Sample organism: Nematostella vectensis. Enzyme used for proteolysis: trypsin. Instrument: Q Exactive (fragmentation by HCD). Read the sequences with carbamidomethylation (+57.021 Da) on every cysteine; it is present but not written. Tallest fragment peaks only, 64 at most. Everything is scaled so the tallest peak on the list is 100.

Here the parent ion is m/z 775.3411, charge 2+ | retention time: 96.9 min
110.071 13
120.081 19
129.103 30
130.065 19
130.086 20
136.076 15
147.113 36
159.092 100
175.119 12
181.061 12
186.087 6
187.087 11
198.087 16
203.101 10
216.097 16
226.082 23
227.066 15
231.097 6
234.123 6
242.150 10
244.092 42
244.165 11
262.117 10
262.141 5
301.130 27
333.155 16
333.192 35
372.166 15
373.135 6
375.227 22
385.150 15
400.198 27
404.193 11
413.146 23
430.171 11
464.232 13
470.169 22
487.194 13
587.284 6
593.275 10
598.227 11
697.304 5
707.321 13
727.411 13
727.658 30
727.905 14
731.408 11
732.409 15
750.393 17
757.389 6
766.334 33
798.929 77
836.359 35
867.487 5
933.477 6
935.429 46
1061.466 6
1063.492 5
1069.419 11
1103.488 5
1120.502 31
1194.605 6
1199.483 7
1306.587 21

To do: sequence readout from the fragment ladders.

The neutral mass calculated from the precursor m/z 775.3411 and charge 2+ is 1548.668 Da.

y ions in order from the C-terminus, measured from water plus a proton (19.018):
y1 147.113: +128.095 = K
y2 333.192: +186.079 = W
y3 464.232: +131.040 = M
y4 593.275: +129.043 = E
y5 707.321: +114.046 = N
y6 836.359: +129.038 = E
y7 935.429: +99.070 = V
y8 1063.492: +128.063 = Q
y9 1120.502: +57.010 = G
y10 1306.587: +186.085 = W
Spacing between the final y ion and MH+: 243.09 = a gap that fits D + Q, or E + N, or G + W (order open)

From a start of one proton (1.007), the b ions read from the N-terminal end:
b2 244.092: +243.085 = a gap that fits D + Q, or E + N, or G + W (order open)
b3 430.171: +186.079 = W
b4 487.194: +57.023 = G

That gives <gap 243.085>WGQVENEMWK; these steps do not settle the rest.

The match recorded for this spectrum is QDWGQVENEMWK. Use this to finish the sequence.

The gap of 243.085 is QD, calculated 243.086.
Calculated mass 1548.667 Da; observed 1548.668 Da.

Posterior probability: 99%
What each peak is: 129.10 = y1-H2O; 130.09 = y1-NH3; 147.11 = y1; 159.09 = imm. W; 186.09 = internal GQ; 216.10 = a2; 226.08 = b2-H2O; 227.07 = b2-NH3; 244.09 = b2; 333.19 = y2; 372.17 = internal WGQ; 373.14 = internal ENE; 413.15 = b3-NH3; 430.17 = b3; 464.23 = y3; 470.17 = b4-NH3; 487.19 = b4; 593.28 = y4; 598.23 = b5-NH3; 707.32 = y5; 766.33 = parent-H2O(2+); 836.36 = y6; 935.43 = y7; 1063.49 = y8; 1069.42 = b9-NH3; 1103.49 = y9-NH3; 1120.50 = y9; 1199.48 = b10-H2O; 1306.59 = y10